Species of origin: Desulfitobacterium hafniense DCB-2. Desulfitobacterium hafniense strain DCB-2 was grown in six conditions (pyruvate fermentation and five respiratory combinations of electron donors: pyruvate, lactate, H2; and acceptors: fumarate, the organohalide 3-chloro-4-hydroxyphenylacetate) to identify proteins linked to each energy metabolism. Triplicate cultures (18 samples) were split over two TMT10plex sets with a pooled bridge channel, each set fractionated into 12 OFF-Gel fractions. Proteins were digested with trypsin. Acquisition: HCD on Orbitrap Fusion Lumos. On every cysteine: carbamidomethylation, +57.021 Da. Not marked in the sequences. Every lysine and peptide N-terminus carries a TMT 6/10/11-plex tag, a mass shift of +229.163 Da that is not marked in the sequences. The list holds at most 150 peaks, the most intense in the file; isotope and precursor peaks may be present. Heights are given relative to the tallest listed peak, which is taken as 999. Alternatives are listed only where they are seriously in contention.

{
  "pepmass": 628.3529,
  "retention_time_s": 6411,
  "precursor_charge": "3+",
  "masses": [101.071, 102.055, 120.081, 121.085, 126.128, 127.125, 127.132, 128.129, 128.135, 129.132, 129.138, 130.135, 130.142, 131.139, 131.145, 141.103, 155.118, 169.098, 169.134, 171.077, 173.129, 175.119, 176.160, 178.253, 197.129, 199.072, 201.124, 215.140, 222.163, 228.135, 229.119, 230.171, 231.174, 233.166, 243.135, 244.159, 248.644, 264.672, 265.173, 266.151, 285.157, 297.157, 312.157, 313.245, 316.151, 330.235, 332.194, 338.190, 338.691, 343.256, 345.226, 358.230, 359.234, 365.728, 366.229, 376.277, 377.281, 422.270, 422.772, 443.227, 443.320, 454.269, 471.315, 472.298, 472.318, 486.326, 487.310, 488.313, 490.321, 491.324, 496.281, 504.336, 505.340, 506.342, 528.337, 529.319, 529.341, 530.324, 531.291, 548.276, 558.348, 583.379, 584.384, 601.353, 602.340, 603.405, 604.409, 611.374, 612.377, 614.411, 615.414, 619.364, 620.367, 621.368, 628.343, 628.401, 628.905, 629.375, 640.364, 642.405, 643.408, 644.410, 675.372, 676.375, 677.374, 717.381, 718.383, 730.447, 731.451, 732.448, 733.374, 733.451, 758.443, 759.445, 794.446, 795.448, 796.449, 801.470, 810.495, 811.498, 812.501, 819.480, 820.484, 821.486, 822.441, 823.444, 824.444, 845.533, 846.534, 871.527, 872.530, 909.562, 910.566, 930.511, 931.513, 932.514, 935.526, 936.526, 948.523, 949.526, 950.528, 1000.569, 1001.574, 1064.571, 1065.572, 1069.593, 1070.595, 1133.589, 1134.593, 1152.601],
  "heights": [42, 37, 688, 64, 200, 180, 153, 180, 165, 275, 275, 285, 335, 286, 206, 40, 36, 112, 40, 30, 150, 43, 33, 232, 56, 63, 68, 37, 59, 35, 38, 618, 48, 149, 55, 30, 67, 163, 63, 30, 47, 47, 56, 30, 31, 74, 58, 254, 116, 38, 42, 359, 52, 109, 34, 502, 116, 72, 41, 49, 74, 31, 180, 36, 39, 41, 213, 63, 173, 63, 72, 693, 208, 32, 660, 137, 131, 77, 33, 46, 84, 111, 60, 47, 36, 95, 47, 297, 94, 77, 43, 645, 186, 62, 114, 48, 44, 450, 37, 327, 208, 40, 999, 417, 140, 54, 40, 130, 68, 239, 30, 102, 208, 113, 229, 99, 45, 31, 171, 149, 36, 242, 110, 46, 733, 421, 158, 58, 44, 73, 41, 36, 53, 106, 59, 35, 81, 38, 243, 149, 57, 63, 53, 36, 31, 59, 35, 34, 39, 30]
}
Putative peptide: QIGM(ox)FIESLDQK [0.99]
Elemental formula: C78[13C]8H141N17[15N]2O25S
Calculated monoisotopic mass: 1882.0276 Da
Precursor mass error: +4.9 ppm
Matched intensity: 72%
Cleavages seen: 11 of 11
Taxon: Desulfitobacterium hafniense
Measured neutral mass: 1882.037 Da
Matched peaks:
376.28	y1
504.34	y2
619.36	y3
732.45	y4
819.48	y5
948.52	y6
358.23	b1
471.32	b2
528.34	b3
675.37	b4
822.44	b5
935.53	b6
1064.57	b7
486.33	y2-H2O
487.31	y2-NH3
244.16	y2-NH3^2+
601.35	y3-H2O
602.34	y3-NH3
801.47	y5-H2O
930.51	y6-H2O
611.37	b4-CH4SO
758.44	b5-CH4SO
871.53	b6-CH4SO
1000.57	b7-CH4SO
1133.59	b8-H2O
330.24	a1
443.32	a2
794.45	a5
173.13	internal-SL-CO
201.12	internal-SL
215.14	internal-IE-CO
229.12	internal-LD
243.14	internal-IE
316.15	internal-SLD
101.07	Imm-Q
102.06	Imm-E
120.08	Imm-F
230.17	whole tag
126.13	reporter
127.13	reporter
127.13	reporter
128.13	reporter
128.14	reporter
129.13	reporter
129.14	reporter
130.14	reporter
130.14	reporter
131.14	reporter
131.15	reporter
121.09	Imm-F isotope
231.17	whole tag isotope
359.23	b1 isotope
377.28	y1 isotope
472.32	b2 isotope
488.31	y2-NH3 isotope
505.34	y2 isotope
506.34	y2 2nd isotope
529.34	b3 isotope
612.38	b4-CH4SO isotope
620.37	y3 isotope
621.37	y3 2nd isotope
676.38	b4 isotope
677.37	b4 2nd isotope
733.45	y4 isotope
759.45	b5-CH4SO isotope
795.45	a5 isotope
796.45	a5 2nd isotope
820.48	y5 isotope
821.49	y5 2nd isotope
823.44	b5 isotope
824.44	b5 2nd isotope
872.53	b6-CH4SO isotope
931.51	y6-H2O isotope
932.51	y6-H2O 2nd isotope
936.53	b6 isotope
949.53	y6 isotope
950.53	y6 2nd isotope
1001.57	b7-CH4SO isotope
1065.57	b7 isotope
1134.59	b8-H2O isotope